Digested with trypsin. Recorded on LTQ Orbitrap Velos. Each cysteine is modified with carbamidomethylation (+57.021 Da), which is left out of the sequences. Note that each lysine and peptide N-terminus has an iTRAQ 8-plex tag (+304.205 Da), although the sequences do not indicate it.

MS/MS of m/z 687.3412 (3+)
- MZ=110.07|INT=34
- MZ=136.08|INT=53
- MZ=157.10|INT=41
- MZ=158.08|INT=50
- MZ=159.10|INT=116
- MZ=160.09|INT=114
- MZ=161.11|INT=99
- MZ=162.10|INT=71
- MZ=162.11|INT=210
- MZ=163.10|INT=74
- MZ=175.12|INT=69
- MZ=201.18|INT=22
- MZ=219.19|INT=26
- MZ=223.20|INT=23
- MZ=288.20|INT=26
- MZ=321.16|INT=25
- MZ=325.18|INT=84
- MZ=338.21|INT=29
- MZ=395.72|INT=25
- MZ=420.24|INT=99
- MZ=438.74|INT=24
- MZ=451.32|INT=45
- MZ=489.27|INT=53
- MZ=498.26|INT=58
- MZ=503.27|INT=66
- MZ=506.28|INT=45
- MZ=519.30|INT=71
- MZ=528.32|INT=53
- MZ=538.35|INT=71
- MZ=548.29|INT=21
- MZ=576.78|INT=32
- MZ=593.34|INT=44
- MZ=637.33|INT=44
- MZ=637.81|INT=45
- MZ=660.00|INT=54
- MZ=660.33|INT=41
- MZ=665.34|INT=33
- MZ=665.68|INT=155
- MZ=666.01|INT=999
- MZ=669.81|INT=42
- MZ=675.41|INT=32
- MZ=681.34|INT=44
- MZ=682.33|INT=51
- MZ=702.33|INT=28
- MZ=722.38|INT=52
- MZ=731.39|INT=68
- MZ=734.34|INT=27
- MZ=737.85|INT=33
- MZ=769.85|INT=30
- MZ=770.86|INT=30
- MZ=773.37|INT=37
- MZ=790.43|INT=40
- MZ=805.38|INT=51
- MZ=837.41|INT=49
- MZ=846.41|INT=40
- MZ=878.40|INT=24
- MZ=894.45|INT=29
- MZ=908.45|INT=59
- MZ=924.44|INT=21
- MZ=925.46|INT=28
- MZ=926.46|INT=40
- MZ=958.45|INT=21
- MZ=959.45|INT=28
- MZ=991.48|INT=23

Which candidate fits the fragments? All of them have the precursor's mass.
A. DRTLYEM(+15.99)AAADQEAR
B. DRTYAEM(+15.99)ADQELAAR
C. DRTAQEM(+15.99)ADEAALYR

Candidate C.

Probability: 99%
What each peak is: imm Y = 136.08, y1 = 175.12, y2-NH3 = 321.16, b1 = 420.24, b5++ = 438.74, b6++ = 503.27, b7++ = 576.78, y5 = 593.34, precursor-CH4SO+++ = 666.01, b9++ = 669.81, precursor-H2O+++ = 681.34, y6 = 722.38, b4-NH3 = 731.39, b10++ = 734.34, b11++ = 769.85, b12++ = 805.38, y7 = 837.41, y8 = 908.45, y9-CH4SO = 991.48